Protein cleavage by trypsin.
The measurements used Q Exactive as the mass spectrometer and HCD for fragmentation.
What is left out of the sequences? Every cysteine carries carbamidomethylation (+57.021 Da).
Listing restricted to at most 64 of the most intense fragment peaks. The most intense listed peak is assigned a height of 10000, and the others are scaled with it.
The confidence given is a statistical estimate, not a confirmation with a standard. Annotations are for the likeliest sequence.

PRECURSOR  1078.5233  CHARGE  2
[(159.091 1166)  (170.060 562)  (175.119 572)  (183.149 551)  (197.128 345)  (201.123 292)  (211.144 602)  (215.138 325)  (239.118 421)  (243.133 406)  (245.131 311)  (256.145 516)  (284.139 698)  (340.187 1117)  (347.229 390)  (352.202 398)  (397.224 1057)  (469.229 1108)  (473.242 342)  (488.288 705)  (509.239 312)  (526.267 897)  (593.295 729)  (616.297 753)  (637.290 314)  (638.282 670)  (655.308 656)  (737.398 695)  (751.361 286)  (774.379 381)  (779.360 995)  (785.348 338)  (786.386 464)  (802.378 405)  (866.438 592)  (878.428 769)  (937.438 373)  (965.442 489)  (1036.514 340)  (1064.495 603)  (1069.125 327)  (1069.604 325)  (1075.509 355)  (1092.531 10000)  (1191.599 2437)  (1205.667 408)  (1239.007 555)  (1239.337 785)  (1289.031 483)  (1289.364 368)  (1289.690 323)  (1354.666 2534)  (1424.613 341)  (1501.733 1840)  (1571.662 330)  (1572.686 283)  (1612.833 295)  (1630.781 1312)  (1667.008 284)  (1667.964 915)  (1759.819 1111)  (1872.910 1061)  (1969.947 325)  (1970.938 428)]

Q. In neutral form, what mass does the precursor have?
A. By the relation M = (m/z − 1.00728) × 2, M is 2155.032 Da.

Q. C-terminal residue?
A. Arginine (R)

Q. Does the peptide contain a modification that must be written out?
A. Nope.

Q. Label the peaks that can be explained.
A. 175.119 y1+ +R, 737.398 y6+, 866.438 y7+ +E, 1092.531 y9+ +PE, 1191.599 y10+ +V, 1354.666 y11+ +Y, 1501.733 y12+ +F, 1630.781 y13+ +E, 1759.819 y14+ +E, 1872.910 y15+ +L, 1969.947 y16+ +P, 284.139 b2+ +WP, 397.224 b3+ +L, 526.267 b4+ +E, 655.308 b5+ +E, 802.378 b6+ +F, 965.442 b7+ +Y, 1075.509 y9-NH3+, 256.145 a2+, 774.379 a6+, 183.149 internal-PL-CO, 197.128 internal-VP, 211.144 internal-PL, 215.138 internal-LE-CO, 243.133 internal-LE, 340.187 internal-PLE, 469.229 internal-PLEE, 616.297 internal-PLEEF, 779.360 internal-PLEEFY, 159.091 imm. W, 1970.938 y16+ isotope

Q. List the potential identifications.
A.
* WPLEEFYVPEEALNYTR | 0.99